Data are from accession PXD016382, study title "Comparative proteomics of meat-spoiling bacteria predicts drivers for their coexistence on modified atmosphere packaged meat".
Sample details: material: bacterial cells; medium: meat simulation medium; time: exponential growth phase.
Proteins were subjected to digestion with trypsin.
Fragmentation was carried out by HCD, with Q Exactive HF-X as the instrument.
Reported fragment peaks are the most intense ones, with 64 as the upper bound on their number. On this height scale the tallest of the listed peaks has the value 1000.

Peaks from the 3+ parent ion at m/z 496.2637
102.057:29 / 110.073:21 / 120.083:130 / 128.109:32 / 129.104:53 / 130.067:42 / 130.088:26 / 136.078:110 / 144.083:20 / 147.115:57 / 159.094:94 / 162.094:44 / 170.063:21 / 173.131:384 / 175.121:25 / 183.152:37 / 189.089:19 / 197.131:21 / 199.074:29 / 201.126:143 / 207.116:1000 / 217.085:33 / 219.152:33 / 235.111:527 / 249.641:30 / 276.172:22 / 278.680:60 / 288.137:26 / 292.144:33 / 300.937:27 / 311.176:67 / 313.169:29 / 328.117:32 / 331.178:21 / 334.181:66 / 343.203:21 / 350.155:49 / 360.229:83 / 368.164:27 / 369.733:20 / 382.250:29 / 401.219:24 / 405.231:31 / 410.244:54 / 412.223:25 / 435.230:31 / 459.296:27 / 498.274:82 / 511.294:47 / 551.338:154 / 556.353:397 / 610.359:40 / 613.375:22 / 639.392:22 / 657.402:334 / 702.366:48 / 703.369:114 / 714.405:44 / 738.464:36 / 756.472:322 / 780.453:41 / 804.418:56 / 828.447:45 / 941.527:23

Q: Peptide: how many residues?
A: 13 amino acid residues.

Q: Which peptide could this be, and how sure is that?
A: SIESELNYPGHIK (confidence 99%)

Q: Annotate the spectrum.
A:
102.057  E immonium
110.073  H immonium
129.104  y1-H2O
130.088  y1-NH3
136.078  Y immonium
147.115  y1
173.131  a2
201.126  b2
276.172  y5 2+
551.338  y5
714.405  y6
828.447  y7
941.527  y8
Looks chimeric with: SFVTPVNVK (2+), giving b2 235.111, b3 334.181, y3 360.229, b4 435.230, y4 459.296, y5 556.353, y6 657.402, y7 756.472